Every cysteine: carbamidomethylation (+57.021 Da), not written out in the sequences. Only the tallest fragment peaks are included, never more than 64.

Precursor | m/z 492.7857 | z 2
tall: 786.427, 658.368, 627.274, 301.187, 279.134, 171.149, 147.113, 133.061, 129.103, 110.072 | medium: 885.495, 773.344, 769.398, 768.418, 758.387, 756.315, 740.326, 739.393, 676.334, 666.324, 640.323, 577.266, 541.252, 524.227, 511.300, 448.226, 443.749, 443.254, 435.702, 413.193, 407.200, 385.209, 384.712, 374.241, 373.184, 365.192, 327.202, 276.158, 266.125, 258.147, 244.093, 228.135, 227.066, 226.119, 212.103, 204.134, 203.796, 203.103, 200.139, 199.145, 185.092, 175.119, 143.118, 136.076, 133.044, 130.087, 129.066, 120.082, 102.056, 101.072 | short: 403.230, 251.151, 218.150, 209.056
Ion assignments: 171.15 a2, 129.10 y1-H2O, 147.11 y1, 786.43 y6, 658.37 y5, 110.07 H immonium, 101.07 Q immonium, 130.09 y1-NH3, 769.40 y6-NH3, 199.15 b2, 511.30 y4, 413.19 internal QFH, 443.25 y7++, 374.24 y3, 885.50 y7, 327.20 b3, 541.25 internal QFHQ, 120.08 F immonium, 365.19 internal HQV, 739.39 b6
Proposed sequence: VVQFHQVK
Confidence: 99%
Close rivals: n/a
Chemical formula: C46H73N13O11; Calculated mass: 983.5553 Da; Explained intensity: 43%; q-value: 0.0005; Taxon: Homo sapiens
Probably co-isolated: DQYEM(ox)PGK [z=2] - 204.13 y2, 244.09 b2, 301.19 y3, 448.23 y4, 577.27 y5, 740.33 y6

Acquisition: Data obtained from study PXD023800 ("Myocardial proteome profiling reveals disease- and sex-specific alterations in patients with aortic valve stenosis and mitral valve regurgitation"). The sample originates from Homo sapiens. Left ventricular myocardial biopsies from patients with aortic valve stenosis, mitral valve regurgitation and healthy donor hearts were profiled by label-free proteomics to find disease- and sex-specific protein changes. Individual samples were measured on an Orbitrap Fusion, and a pooled reference peptide mix from all groups was measured on a Q Exactive HF-X. Sample details: run type: pooled QC; method: Q Exactive HF-X, label-free data-dependent acquisition, unfractionated. Peptides were produced with trypsin as the protease. The spectra were recorded with HCD fragmentation.